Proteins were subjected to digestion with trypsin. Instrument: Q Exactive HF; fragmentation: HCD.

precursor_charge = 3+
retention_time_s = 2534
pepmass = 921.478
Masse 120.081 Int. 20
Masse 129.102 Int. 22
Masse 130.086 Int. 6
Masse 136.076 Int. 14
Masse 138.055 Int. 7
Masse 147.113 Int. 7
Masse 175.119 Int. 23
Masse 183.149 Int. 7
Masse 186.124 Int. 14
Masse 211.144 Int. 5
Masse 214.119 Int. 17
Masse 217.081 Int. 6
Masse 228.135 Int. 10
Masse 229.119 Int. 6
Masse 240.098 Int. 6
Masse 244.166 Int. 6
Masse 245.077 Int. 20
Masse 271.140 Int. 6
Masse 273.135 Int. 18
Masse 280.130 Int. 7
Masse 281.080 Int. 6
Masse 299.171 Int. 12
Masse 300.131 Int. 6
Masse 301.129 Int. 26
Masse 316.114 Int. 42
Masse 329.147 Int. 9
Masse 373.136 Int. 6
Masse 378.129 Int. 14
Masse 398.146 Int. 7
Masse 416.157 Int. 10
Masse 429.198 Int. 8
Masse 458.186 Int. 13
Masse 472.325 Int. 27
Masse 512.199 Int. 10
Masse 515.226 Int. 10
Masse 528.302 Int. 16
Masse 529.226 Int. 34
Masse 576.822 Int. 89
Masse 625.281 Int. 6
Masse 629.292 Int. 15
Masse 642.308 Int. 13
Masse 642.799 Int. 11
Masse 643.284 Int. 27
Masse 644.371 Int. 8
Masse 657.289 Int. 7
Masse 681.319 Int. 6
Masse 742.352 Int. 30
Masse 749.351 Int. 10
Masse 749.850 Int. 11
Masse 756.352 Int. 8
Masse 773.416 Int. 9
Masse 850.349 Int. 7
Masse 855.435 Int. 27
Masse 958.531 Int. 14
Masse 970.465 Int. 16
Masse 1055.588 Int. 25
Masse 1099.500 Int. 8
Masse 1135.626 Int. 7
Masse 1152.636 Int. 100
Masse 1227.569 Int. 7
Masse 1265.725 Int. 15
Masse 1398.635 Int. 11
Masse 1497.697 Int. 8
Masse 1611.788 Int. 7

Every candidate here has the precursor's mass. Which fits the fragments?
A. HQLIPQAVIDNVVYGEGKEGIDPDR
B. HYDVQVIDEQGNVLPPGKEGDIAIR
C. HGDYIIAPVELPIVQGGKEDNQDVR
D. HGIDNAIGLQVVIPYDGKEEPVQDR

Answer: B
The matched b and y ions number 1 for A, 23 for B, 1 for C and 1 for D.

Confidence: 99%
Peak labels: y11 at 1152.636, y11^2+ at 576.822, b6 at 742.352, b7 at 855.435, b5 at 643.284, y4 at 472.325, b2 at 301.129, y10 at 1055.588, y1 at 175.119, internal-DE at 245.077, a2 at 273.135, internal-NV at 214.119, y10^2+ at 528.302, b8 at 970.465, y12 at 1265.725, Y immonium at 136.076, y9 at 958.531, internal-GK at 186.124, b11^2+ at 642.799, b13^2+ 13C at 749.850, b12 at 1398.635, b13^2+ at 749.351, b3 at 416.157, b4 at 515.226, internal-VQ at 228.135, y7 at 773.416, b9 at 1099.500, b13 at 1497.697, y6 at 644.371, b3-H2O at 398.146, b10 at 1227.569, internal-LP-CO at 183.149, internal-DE-CO at 217.081, internal-QGN at 300.131, internal-DEQ at 373.136, internal-ID at 229.119, b5-H2O at 625.281, internal-GNV at 271.140, internal-LP at 211.144